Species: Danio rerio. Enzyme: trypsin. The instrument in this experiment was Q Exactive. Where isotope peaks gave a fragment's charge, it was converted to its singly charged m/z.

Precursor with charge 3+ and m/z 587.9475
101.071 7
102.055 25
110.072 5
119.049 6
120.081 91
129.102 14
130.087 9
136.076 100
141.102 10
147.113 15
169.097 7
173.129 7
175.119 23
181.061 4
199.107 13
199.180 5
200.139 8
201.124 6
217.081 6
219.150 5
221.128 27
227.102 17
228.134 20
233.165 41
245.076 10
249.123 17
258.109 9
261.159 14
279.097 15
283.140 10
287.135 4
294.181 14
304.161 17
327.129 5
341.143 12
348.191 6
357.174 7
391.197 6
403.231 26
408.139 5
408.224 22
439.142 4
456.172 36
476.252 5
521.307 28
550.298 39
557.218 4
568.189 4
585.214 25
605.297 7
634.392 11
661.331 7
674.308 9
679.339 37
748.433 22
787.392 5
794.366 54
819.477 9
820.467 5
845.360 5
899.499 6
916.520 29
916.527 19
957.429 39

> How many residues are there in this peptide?
Residues: 14.

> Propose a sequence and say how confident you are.
TFVQESIYDEFVER [0.99]

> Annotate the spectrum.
{"101.071": "immonium Q", "102.055": "immonium E", "120.081": "immonium F", "136.076": "immonium Y", "173.129": "int SI-CO", "175.119": "y_1", "200.139": "int VQ-CO", "201.124": "int SI", "217.081": "int ES", "221.128": "a_2", "228.134": "int VQ", "245.076": "int DE", "249.123": "b_2", "258.109": "int QE", "279.097": "int YD", "287.135": "y_2-NH3", "304.161": "y_2", "348.191": "b_3", "357.174": "int VQE", "403.231": "y_3", "408.139": "int YDE", "476.252": "b_4", "550.298": "y_4", "605.297": "b_5", "661.331": "y_5-H2O", "674.308": "b_6-H2O", "679.339": "y_5", "787.392": "b_7-H2O", "794.366": "y_6", "957.429": "y_7"}

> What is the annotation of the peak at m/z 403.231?
Assignment for m/z 403.231: y_3, i.e. the last 3 residues (VER), charge 1+.

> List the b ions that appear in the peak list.
b2, b3, b4 and b5.

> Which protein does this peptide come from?
aldehyde dehydrogenase (NAD(+)) (aldh2.1, Q7SXU3), residues 324 to 337 (shared; other genes: 1).